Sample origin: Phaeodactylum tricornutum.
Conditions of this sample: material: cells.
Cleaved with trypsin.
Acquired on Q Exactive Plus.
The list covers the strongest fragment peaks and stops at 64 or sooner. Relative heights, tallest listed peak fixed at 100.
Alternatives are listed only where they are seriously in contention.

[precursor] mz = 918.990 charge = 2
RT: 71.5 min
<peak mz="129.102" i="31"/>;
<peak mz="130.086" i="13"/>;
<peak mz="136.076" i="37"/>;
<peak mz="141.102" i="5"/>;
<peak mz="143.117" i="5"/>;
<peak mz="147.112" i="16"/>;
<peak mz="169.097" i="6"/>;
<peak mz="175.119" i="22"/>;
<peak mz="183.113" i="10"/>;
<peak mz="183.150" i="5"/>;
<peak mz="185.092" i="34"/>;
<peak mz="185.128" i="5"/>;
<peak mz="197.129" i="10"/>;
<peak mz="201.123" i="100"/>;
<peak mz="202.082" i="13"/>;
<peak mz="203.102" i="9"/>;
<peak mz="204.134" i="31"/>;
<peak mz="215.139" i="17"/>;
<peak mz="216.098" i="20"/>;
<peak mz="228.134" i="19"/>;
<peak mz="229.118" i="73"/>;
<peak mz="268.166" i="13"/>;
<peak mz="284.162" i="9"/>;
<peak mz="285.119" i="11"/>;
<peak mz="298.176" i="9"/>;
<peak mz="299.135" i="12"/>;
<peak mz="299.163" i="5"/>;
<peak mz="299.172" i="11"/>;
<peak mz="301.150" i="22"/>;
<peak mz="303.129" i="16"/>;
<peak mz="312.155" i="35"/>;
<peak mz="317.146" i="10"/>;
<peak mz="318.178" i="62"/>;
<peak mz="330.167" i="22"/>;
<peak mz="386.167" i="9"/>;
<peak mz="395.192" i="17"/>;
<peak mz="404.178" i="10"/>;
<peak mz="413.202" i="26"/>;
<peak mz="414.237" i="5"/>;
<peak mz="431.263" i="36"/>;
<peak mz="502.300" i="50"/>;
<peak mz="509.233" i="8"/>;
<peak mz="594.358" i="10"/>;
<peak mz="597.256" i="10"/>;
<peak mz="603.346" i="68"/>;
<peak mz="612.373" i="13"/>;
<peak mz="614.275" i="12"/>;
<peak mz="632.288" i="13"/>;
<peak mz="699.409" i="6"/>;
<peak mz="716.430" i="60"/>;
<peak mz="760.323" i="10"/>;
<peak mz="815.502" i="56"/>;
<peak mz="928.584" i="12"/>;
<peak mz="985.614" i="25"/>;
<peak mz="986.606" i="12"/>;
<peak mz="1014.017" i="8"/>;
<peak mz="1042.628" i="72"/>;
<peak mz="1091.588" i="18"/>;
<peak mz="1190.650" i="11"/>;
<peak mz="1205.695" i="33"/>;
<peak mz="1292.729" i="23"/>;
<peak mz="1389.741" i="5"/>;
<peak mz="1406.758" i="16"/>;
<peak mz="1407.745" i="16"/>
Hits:
1) DLTTNSYGGIVLTALNGK (99%)
Modifications: none | Backbone bonds with an ion: 16 of 17 | Measured neutral mass: 1835.965 Da | Residues whose order the peaks leave open: D1-L2
Fragment ions:
- y1, 147.11
- y2, 204.13
- y3, 318.18
- y4, 431.26
- y5, 502.30
- y6, 603.35
- y7, 716.43
- y8, 815.50
- y9, 928.58
- y10, 985.61
- y11, 1042.63
- y12, 1205.70
- y13, 1292.73
- y14, 1406.76
- b2, 229.12
- b3, 330.17
- b6, 632.29
- y1-H2O, 129.10
- y1-NH3, 130.09
- y3-NH3, 301.15
- y4-NH3, 414.24
- y7-NH3, 699.41
- y14-NH3, 1389.74
- b3-H2O, 312.16
- b4-H2O, 413.20
- b6-H2O, 614.28
- a2, 201.12
- internal-TT-H2O, 185.09
- internal-AL, 185.13
- internal-LT-H2O, 197.13
- internal-NS, 202.08
- internal-TT, 203.10
- internal-LT, 215.14
- internal-TN, 216.10
- internal-LN, 228.13
- internal-TNS-H2O, 285.12
- internal-TTN-H2O, 299.14
- internal-ALN, 299.17
- internal-TNS, 303.13
- internal-TTN, 317.15
- internal-TTNS, 404.18
- Imm-Y, 136.08